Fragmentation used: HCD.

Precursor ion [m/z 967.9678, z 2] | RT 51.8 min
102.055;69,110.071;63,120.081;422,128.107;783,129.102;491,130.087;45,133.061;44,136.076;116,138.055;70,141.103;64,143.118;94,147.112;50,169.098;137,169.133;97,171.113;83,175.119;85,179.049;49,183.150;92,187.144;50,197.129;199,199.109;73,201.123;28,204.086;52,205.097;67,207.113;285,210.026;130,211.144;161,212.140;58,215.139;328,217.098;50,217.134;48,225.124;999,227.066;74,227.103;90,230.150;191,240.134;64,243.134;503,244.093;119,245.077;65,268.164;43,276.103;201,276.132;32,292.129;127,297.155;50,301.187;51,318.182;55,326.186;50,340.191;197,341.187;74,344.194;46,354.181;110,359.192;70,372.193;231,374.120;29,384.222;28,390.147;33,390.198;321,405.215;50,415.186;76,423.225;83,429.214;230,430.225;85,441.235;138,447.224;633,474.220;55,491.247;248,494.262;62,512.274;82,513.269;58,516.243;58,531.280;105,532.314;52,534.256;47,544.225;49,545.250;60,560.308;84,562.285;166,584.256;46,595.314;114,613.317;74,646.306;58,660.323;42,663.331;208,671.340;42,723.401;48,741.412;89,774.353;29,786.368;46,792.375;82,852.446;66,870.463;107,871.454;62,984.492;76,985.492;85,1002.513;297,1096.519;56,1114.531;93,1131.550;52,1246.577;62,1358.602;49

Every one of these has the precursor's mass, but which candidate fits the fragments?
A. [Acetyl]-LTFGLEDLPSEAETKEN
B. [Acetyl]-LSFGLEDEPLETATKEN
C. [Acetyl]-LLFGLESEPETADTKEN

Selected: B, [Acetyl]-LSFGLEDEPLETATKEN. Matched b and y ions by option: 3 for A, 12 for B and 3 for C.

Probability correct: 0.99
Identified fragments: [(133.061, "y1"), (491.247, "y4"), (562.285, "y5"), (663.331, "y6"), (792.375, "y7"), (1002.513, "y9"), (1131.550, "y10"), (1246.577, "y11"), (243.134, "b2"), (390.198, "b3"), (447.224, "b4"), (560.308, "b5"), (244.093, "y2-H2O"), (245.077, "y2-NH3"), (474.220, "y4-NH3"), (646.306, "y6-NH3"), (984.492, "y9-H2O"), (985.492, "y9-NH3"), (1114.531, "y10-NH3"), (1358.602, "y12-NH3"), (225.124, "b2-H2O"), (372.193, "b3-H2O"), (429.214, "b4-H2O"), (671.340, "b6-H2O"), (786.368, "b7-H2O"), (128.107, "a1"), (215.139, "a2"), (532.314, "a5"), (143.118, "int GL-CO"), (171.113, "int GL"), (183.150, "int PL-CO"), (199.109, "int EP-CO"), (205.097, "int FG"), (211.144, "int PL"), (212.140, "int TK-H2O"), (227.103, "int EP"), (230.150, "int TK"), (292.129, "int SFG"), (301.187, "int ATK"), (318.182, "int FGL"), (359.192, "int TKE"), (374.120, "int EDE"), (405.215, "int SFGL"), (415.186, "int GLED"), (441.235, "int PLET"), (512.274, "int PLETA"), (613.317, "int PLETAT"), (102.055, "E immonium"), (120.081, "F immonium")]